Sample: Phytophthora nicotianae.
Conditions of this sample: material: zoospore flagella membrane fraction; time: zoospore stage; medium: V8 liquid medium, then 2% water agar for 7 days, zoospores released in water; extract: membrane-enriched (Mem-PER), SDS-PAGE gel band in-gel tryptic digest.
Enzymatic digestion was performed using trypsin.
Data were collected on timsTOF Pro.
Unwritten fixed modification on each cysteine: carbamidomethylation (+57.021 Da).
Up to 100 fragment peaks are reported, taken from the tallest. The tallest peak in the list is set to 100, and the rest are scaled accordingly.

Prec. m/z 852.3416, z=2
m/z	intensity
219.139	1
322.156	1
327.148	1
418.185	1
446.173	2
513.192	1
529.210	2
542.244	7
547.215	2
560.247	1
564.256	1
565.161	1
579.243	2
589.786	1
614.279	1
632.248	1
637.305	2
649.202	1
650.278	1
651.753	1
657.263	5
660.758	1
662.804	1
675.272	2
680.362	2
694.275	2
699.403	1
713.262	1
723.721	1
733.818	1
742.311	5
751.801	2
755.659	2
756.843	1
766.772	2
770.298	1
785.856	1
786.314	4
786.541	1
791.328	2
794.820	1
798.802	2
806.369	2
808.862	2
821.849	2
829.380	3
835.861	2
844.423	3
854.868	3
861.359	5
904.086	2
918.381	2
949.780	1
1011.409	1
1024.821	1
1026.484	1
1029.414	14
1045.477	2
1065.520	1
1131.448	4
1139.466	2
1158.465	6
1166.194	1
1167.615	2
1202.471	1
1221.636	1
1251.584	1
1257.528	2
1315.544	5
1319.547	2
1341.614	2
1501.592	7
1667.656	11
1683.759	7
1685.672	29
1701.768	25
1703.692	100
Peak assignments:
- y2, 322.156
- y4, 542.244
- y5, 657.263
- y6, 786.314
- y8, 1029.414
- y9^2, 579.243
- y11, 1315.544
- y12, 1501.592
- y13^2, 794.820
- b4, 446.173
- b5, 547.215
- b6, 675.272
- b7, 861.359
- b8, 918.381
- y8-H2O, 1011.409
- y9-H2O, 1139.466
- y12-H2O^2, 742.311
- b5-H2O, 529.210
- precursor, 1703.692
Putative peptide: N(deam)SWGTQWGEDGYM(ox)R
How sure: very high
Also possible: none
Modifications: deamidation on N1 and oxidation on M13; Molecular formula: C73H98N20O26S; Calculated mass: 1702.6682 Da; Explained intensity: 51%; Bonds covered: 11 of 13; Neutral mass: 1702.669 Da